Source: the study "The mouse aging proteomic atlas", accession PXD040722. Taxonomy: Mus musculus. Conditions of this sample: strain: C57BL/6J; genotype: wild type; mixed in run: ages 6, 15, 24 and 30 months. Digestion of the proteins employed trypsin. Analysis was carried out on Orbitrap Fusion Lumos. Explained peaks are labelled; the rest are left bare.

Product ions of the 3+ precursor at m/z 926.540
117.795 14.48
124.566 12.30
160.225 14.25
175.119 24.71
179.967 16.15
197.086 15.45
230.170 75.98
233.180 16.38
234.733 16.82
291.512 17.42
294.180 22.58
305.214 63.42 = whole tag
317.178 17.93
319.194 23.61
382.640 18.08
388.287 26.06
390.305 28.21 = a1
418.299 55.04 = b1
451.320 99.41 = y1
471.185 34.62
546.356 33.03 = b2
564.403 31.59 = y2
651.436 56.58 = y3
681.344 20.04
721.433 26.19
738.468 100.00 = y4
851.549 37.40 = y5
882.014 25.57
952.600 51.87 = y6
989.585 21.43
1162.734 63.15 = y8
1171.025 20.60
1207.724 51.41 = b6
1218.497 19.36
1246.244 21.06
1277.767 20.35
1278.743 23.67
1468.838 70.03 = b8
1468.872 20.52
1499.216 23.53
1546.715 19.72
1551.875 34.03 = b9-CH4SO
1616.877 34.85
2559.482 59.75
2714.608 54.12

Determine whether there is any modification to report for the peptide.
Yes, the peptide has a TMTpro tag on the N-terminus, a TMTpro tag on K5, oxidation on M9 and a TMTpro tag on K17.

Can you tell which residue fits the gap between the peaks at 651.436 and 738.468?
Peak-to-peak difference 87.032; matches serine (S), residue mass 87.032.

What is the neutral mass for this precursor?
By the relation M = (m/z − 1.00728) × 3, M is 2776.598 Da.

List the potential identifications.
(+304.21)-LQGGK(+304.21)DFNM(+15.99)PLTISSLK(+304.21) [99%]

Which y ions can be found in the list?
y1, y2, y3, y4, y5, y6 and y8.